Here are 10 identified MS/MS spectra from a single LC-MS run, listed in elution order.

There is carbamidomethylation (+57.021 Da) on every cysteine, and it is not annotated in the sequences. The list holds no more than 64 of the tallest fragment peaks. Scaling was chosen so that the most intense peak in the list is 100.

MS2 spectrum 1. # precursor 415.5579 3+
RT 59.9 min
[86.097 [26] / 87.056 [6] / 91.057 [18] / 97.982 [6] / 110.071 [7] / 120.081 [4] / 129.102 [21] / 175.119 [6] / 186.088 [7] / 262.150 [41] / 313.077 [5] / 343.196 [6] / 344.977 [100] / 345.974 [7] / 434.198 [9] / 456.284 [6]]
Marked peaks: 175.119 [y(1) +R], 262.150 [y(2) +S], 434.198 [y(4) +GD], 343.196 [b(3) +DKV], 456.284 [b(4) +I], 86.097 [imm(L/I)], 87.056 [imm(N)]
Call: DKVIVANAGDSR
ID confidence: 90%
Alternatives: none
Monoisotopic mass: 1243.6521 Da | Mass error: -0.2 ppm | Cleavages seen: 5 of 11 | Source protein: Protein phosphatase ppm-1.G (ppm-1.G, P49595) | Order not shown by the fragments: D1-V3, V5-A8, G9-D10

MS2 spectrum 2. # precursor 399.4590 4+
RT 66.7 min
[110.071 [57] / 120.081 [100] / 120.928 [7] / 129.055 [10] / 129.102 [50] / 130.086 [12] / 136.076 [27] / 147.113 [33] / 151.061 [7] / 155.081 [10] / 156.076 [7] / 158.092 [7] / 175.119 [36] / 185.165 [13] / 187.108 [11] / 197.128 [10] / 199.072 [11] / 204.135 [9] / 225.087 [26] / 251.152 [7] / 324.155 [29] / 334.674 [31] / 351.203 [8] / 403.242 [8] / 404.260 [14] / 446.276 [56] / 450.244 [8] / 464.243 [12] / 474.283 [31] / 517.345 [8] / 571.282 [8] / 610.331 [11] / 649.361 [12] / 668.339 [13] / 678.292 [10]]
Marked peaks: 147.113 [y(1) +K], 204.135 [y(2) +G], 351.203 [y(3) +F], 571.282 [y(5) +GY], 668.339 [y(6) +P], 334.674 [y(6)(2+)], 464.243 [b(7)(2+)], 129.102 [y(1)-H2O], 130.086 [y(1)-NH3], 187.108 [y(2)-NH3], 610.331 [b(5)-NH3], 155.081 [int(PG)], 110.071 [imm(H)], 120.081 [imm(F)], 136.076 [imm(Y)]
Call: INRDKYHPGYFGK
ID confidence: 90%
Alternatives: none
Monoisotopic mass: 1593.8052 Da | Mass error: +1.1 ppm | Cleavages seen: 5 of 12 | Source protein: Large ribosomal subunit protein uL15 (rpl-27a, Q9BKU5) | Order not shown by the fragments: I1-H7, G9-Y10

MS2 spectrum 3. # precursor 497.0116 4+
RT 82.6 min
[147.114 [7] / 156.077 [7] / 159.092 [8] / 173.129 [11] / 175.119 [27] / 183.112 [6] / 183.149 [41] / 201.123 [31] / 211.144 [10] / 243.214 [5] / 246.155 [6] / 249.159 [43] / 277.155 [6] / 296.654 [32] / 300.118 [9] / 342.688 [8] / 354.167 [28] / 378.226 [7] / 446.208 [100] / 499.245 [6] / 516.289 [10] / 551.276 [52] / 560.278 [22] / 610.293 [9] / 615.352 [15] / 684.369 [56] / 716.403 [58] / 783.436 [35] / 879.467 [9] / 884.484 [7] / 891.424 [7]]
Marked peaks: 175.119 [y(1) +R], 296.654 [y(4)(2+) +CTR], 354.167 [y(5)(2+) +D], 446.208 [y(7)(2+) +PS], 551.276 [y(9)(2+) +PI], 684.369 [b(6)], 342.688 [b(6)(2+)], 783.436 [b(7) +V], 884.484 [b(8) +T], 173.129 [int(VT-CO)], 183.112 [int(VT-H2O)], 183.149 [int(PI-CO)], 201.123 [int(VT)], 211.144 [int(PI)], 300.118 [int(PSD)]
Call: IGRIEDVTPIPSDCTRR
ID confidence: 90%
Alternatives: none
Monoisotopic mass: 1984.0160 Da | Mass error: +0.6 ppm | Cleavages seen: 7 of 16 | Source protein: Small ribosomal subunit protein uS11 (rps-14, P48150) | Order not shown by the fragments: I1-D6, P9-I10, P11-S12, C14-R16

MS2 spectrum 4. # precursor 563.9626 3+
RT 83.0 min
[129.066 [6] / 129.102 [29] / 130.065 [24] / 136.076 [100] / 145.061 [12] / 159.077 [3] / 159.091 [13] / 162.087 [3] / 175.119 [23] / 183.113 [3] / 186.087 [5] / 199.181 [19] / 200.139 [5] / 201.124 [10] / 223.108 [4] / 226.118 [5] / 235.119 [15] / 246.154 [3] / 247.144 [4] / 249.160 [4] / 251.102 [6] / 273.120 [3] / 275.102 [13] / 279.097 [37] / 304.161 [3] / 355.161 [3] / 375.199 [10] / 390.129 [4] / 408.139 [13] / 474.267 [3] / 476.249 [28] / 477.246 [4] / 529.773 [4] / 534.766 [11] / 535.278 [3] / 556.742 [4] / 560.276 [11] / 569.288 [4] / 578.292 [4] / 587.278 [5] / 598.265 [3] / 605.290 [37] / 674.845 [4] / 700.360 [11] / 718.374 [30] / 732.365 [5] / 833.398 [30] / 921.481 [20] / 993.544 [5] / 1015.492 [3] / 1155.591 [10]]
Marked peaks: 175.119 [y(1) +R], 304.161 [y(2) +E], 474.267 [y(4) +GL], 921.481 [y(9)], 529.773 [y(10)(2+) +H], 1155.591 [y(11) +P], 569.288 [y(11)-H2O(2+)], 136.076 [imm(Y)]
Call: KYGSVPHGGYGLGLER
ID confidence: 90%
Alternatives: none
Monoisotopic mass: 1688.8635 Da | Mass error: +1.5 ppm | Cleavages seen: 6 of 15 | Source protein: Asparagine--tRNA ligase, cytoplasmic (nars-1, Q19722) | Order not shown by the fragments: K1-V5, G8-L12, G13-L14

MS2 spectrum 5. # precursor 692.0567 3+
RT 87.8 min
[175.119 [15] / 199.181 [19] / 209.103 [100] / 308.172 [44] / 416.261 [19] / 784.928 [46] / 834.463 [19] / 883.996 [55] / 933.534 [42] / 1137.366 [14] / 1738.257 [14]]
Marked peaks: 175.119 [y(1) +R], 416.261 [y(4) +GAL], 784.928 [y(15)(2+)], 834.463 [y(16)(2+) +V], 883.996 [y(17)(2+) +V], 933.534 [y(18)(2+) +V], 209.103 [b(2) +AH], 308.172 [b(3) +V]
Call: AHVVVIAATNRPNSIDGALR
ID confidence: 90%
Alternatives: none
Monoisotopic mass: 2073.1443 Da | Mass error: +1.9 ppm | Cleavages seen: 6 of 19 | Source protein: Transitional endoplasmic reticulum ATPase homolog 2 (cdc-48.2, P54812) | Order not shown by the fragments: A1-H2, I6-D16, G17-L19

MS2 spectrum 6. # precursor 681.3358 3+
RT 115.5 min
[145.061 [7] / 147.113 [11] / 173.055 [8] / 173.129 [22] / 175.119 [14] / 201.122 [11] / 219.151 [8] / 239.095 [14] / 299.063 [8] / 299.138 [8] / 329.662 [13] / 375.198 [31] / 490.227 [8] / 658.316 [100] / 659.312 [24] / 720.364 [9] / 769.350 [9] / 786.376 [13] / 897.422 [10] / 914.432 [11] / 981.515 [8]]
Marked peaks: 175.119 [y(1) +R], 375.198 [y(3) +AE], 490.227 [y(4) +D], 658.316 [y(6) +PA], 329.662 [y(6)(2+)], 786.376 [y(7) +Q], 914.432 [y(8) +Q], 201.122 [b(2) +LS], 981.515 [b(9)], 769.350 [y(7)-NH3], 173.129 [a(2)]
Call: LSLGYAYVNFQQPADAER
ID confidence: 90%
Alternatives: none
Monoisotopic mass: 2040.9905 Da | Mass error: -2.4 ppm | Cleavages seen: 8 of 17 | Order not shown by the fragments: L1-S2, L3-N9, P13-A14, A16-E17

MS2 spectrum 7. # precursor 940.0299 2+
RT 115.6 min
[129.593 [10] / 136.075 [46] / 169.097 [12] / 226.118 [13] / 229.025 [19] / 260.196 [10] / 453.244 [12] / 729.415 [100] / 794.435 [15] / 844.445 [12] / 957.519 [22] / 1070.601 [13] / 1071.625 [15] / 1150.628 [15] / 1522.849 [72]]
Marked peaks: 260.196 [y(2) +LK], 729.415 [y(7)], 844.445 [y(8) +D], 957.519 [y(9) +I], 1070.601 [y(10) +L], 1522.849 [y(14)], 1150.628 [b(10)], 226.118 [int(PQ)], 453.244 [int(PQNL)]
Call: DIKPQNLLIDPESGVLK
ID confidence: 90%
Alternatives: none
Monoisotopic mass: 1878.0462 Da | Mass error: -0.5 ppm | Cleavages seen: 6 of 16 | Source protein: Glycogen synthase kinase-3 (gsk-3, Q9U2Q9) | Order not shown by the fragments: D1-K3, P4-L7, P11-V15, L16-K17

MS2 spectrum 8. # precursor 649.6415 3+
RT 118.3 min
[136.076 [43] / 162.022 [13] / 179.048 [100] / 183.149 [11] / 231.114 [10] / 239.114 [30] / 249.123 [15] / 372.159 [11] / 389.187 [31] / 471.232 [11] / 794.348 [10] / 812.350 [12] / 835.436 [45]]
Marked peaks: 179.048 [y(1) +C], 389.187 [y(3) +PI], 239.114 [b(2) +TH], 812.350 [b(8)], 794.348 [b(8)-H2O], 471.232 [int(FSHV)], 136.076 [imm(Y)]
Call: THNGESVSYLFSHVPIC
ID confidence: 90%
Alternatives: none
Monoisotopic mass: 1945.8992 Da | Mass error: +1.8 ppm | Cleavages seen: 4 of 16 | Source protein: ribose-phosphate diphosphokinase (prps-1, Q6AHR3) | Order not shown by the fragments: T1-H2, N3-S8, Y9-V14, P15-I16

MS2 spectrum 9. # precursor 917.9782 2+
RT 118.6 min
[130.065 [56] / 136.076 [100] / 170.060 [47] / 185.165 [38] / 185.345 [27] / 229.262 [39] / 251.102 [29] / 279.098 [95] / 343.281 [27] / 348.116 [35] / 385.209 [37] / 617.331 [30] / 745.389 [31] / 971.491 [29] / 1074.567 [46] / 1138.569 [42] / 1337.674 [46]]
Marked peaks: 617.331 [y(5)], 745.389 [y(6) +Q], 1138.569 [y(9) +FM(ox)V], 1337.674 [y(11) +AQ], 385.209 [b(4)], 1074.567 [y(9)-CH4SO], 185.165 [a(2)]
Call: IVGDLAQFM(ox)VQNNLTR
ID confidence: 90%
Alternatives: none
Monoisotopic mass: 1833.9407 Da | Mass error: +0.6 ppm | Cleavages seen: 5 of 15 | Source protein: Pyruvate carboxylase 1 (pyc-1, O17732) | Order not shown by the fragments: I1-D4, A6-Q7, F8-V10, N12-R16

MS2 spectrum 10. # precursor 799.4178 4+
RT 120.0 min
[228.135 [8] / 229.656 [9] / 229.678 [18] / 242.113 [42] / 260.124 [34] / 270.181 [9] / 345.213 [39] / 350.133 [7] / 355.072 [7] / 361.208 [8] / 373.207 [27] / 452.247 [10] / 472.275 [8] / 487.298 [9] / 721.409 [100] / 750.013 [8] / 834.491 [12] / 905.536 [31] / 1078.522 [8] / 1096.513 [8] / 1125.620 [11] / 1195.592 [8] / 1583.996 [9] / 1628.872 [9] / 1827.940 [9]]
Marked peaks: 487.298 [y(4)], 721.409 [y(6) +PH], 361.208 [y(6)(2+)], 834.491 [y(7) +L], 905.536 [y(8) +A], 1125.620 [y(10) +GY], 260.124 [b(3) +TTG], 373.207 [b(4) +I], 472.275 [b(5) +V], 242.113 [b(3)-H2O], 345.213 [a(4)], 270.181 [int(GIV)], 350.133 [int(YEG)]
Call: TTGIVLDTGDGVTHTVPIYEGYALPHAIQR
ID confidence: 90%
Alternatives: none
Monoisotopic mass: 3193.6408 Da | Mass error: +0.4 ppm | Cleavages seen: 8 of 29 | Source protein: Actin (act-5, O45815) | Order not shown by the fragments: T1-G3, L6-E20, G21-Y22, P25-H26, A27-R30

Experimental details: Sample species: Caenorhabditis elegans. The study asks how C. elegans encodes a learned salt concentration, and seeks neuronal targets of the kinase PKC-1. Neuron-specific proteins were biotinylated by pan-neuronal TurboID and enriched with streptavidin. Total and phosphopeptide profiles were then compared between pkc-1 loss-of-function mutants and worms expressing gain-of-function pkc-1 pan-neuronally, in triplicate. Conditions of this sample: material: whole animals, neuronal proteins labelled by TurboID; genotype: pkc-1(nj3) loss of function; pan-neuronal TurboID; time: young adult; extract: streptavidin-enriched proteins, total peptides. Digestion was done with trypsin. Instrument: Q Exactive HF; fragmentation: HCD.